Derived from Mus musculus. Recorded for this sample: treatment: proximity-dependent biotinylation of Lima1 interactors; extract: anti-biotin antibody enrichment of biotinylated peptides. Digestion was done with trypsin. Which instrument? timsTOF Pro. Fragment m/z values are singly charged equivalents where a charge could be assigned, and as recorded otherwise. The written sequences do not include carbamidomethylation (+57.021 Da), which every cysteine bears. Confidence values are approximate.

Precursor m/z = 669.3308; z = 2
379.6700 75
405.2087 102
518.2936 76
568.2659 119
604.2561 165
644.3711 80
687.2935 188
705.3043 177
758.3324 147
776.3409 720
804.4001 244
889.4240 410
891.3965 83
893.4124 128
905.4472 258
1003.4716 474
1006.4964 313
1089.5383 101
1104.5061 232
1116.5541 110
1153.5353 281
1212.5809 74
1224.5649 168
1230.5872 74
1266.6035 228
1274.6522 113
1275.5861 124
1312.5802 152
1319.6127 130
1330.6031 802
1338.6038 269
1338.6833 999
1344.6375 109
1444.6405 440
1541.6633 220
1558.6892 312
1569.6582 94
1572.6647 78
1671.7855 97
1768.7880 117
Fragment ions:
568.27 → y9-H2O++
644.37 → y5
804.40 → y6
905.45 → y7
1006.50 → y8
1089.54 → y9-CH4SO
1153.54 → y9
1224.56 → y10
First choice: IAM[Oxidation]TTCEQIVR [very high, 99%]
Modified residues: oxidation on M3; Chemical formula: C54H96N16O19S2; Calculated monoisotopic mass: 1336.6479 Da; Error: -0.6 ppm; Bonds covered: 6 of 10; Observed mass: 1336.647 Da